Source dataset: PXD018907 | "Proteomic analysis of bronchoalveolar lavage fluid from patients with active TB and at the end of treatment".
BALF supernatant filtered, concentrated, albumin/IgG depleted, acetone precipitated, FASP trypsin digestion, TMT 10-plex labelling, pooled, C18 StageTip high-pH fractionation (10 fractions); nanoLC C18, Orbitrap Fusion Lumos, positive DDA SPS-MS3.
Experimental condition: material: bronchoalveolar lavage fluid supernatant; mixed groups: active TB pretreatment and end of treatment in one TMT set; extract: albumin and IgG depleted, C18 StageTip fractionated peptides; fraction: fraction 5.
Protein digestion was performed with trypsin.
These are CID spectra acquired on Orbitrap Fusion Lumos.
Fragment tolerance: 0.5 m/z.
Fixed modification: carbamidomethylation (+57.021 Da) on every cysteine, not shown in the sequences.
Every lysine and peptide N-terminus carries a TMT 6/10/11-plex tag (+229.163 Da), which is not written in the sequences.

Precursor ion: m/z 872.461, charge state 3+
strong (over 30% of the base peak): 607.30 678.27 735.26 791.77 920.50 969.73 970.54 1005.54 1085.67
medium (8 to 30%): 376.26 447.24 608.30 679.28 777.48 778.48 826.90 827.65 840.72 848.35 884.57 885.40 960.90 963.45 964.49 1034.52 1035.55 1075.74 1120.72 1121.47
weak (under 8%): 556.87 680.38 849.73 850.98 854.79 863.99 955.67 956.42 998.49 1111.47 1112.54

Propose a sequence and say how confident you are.
HLSCSALLQDNIADAVACAK
Certainty: firm

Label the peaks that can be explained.
376.26 → y(1)
447.24 → y(2)
607.30 → y(3)
678.27 → y(4)
777.48 → y(5)
848.35 → y(6)
963.45 → y(7)
1034.52 → y(8)
998.49 → b(7)
735.26 → b(11)^2+
791.77 → b(12)^2+
826.90 → b(13)^2+
884.57 → b(14)^2+
969.73 → b(16)^2+
1120.72 → b(19)^2+
960.90 → b(16)-NH3^2+ or b(16)-H2O^2+
608.30 → y(3) M+1
679.28 → y(4) M+1
778.48 → y(5) M+1